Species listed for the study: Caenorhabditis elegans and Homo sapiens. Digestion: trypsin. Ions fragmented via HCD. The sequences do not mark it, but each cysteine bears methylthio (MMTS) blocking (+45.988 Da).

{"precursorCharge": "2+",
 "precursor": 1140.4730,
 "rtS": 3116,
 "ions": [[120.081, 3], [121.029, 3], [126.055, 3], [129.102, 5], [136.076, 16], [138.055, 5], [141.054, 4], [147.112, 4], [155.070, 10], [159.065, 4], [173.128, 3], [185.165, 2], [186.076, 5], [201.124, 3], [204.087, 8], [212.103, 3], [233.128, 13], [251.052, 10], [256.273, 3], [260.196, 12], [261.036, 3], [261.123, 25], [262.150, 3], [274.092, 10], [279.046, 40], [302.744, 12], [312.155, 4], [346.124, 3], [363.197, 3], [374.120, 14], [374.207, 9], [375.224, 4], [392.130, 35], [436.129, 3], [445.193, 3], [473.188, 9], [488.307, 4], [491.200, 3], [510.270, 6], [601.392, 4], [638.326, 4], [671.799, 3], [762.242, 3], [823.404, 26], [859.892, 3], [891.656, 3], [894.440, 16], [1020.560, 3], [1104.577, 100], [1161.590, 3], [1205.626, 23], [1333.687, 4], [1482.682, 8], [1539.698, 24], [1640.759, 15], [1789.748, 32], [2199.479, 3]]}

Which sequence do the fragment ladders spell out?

The 2+ precursor at m/z 1140.4730 corresponds to a neutral mass of 2278.931 Da.

Reading from the C-terminal end, the y series starts at water plus a proton (19.018):
y2 262.150: +243.132 = tentatively D + K, or R + S, order unknown
y3 363.197: +101.047 = T
y4 510.270: +147.073 = F
y5 638.326: +128.056 = Q
y7 823.404: +185.078 = tentatively A + N, or G + Q, order unknown
y8 894.440: +71.036 = A
y10 1104.577: +210.137 = tentatively L/I + P, order unknown
y11 1205.626: +101.049 = T
y12 1333.687: +128.061 = Q
y13 1482.682: +148.995 = C(+45.99)
y14 1539.698: +57.016 = G
y15 1640.759: +101.061 = T
y16 1789.748: +148.989 = C(+45.99)
Subtract the last y ion from the whole peptide (MH+): 490.19 = unidentified residues

b ladder, starting at 1.007 for a proton, read from the N-terminus:
b2 279.046: +278.039 = tentatively C(+45.99) + E, order unknown
b3 392.130: +113.084 = L/I
b4 491.200: +99.070 = V

These steps get as far as {278.039}LVCTGCQT{210.137}A{185.078}QFT{243.132}, leaving the gaps open. L stands for leucine or isoleucine, which have the same mass.

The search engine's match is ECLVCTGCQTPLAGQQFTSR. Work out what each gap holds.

- EC[Methylthio]: calculated 278.039, observed 278.039
- PL: calculated 210.137, observed 210.137
- GQ: calculated 185.080, observed 185.078
- SR: calculated 243.133, observed 243.132
Peptide mass: 2278.934 Da (calculated).

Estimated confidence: 99%
Marked peaks: y2 = 262.150, y3 = 363.197, y4 = 510.270, y5 = 638.326, y7 = 823.404, y8 = 894.440, y10 = 1104.577, y11 = 1205.626, y12 = 1333.687, y13 = 1482.682, y14 = 1539.698, y15 = 1640.759, y16 = 1789.748, b2 = 279.046, b3 = 392.130, b4 = 491.200, b2-H2O = 261.036, b3-H2O = 374.120, b4-H2O = 473.188, a2 = 251.052, int(TGCQ) = 436.129, imm F = 120.081